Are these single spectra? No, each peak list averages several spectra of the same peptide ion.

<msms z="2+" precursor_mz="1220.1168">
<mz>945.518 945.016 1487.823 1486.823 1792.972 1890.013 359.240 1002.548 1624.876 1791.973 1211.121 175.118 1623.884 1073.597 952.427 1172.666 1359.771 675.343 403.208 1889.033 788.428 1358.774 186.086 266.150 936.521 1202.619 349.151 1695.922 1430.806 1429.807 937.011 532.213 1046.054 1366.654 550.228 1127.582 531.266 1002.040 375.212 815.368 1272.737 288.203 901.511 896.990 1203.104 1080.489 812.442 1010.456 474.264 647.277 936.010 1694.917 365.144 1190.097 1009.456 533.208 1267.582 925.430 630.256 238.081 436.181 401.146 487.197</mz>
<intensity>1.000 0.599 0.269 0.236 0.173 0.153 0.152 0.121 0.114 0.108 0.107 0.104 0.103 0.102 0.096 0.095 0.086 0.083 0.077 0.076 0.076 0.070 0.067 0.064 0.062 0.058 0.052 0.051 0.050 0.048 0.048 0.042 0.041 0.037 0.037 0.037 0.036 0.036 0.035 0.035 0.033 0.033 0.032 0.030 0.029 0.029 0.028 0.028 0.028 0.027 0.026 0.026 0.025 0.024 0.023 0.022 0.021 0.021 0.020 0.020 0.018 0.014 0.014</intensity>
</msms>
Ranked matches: {"ANYSN(deam)PPAHGASVVATILSNDALR": 0.99}
Monoisotopic mass: 2438.2190 Da
Source protein: Aspartate aminotransferase (aspC, P00509)
Protein's organism: Escherichia coli
Matched peaks:
175.118 → y1
288.203 → y2
359.240 → y3
474.264 → y4
675.343 → y6
788.428 → y7
901.511 → y8
1002.548 → y9
1073.597 → y10
1172.666 → y11
1358.774 → y13
1429.807 → y14
1486.823 → y15
1623.884 → y16
812.442 → y16 2+
1694.917 → y17
1791.973 → y18
1889.033 → y19
945.016 → y19 2+
1046.054 → y21 2+
1127.582 → y22 2+
186.086 → b2
349.151 → b3
436.181 → b4
1267.582 → b13
1366.654 → b14
936.010 → y19-H2O 2+
936.521 → y19-NH3 2+
533.208 → b5-H2O
630.256 → b6-H2O
1211.121 → parent-H2O 2+
266.150 → internal PPA
365.144 → internal NYS
403.208 → internal PPAH
531.266 → internal PPAHGA
937.011 → y19-NH3 2+ iso1
945.518 → y19 2+ iso1
1359.771 → y13 iso1
1430.806 → y14 iso1
1487.823 → y15 iso1
1624.876 → y16 iso1
1695.922 → y17 iso1
1792.972 → y18 iso1
1890.013 → y19 iso1

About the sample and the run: Material from Escherichia coli was analysed. The fragments were produced by HCD.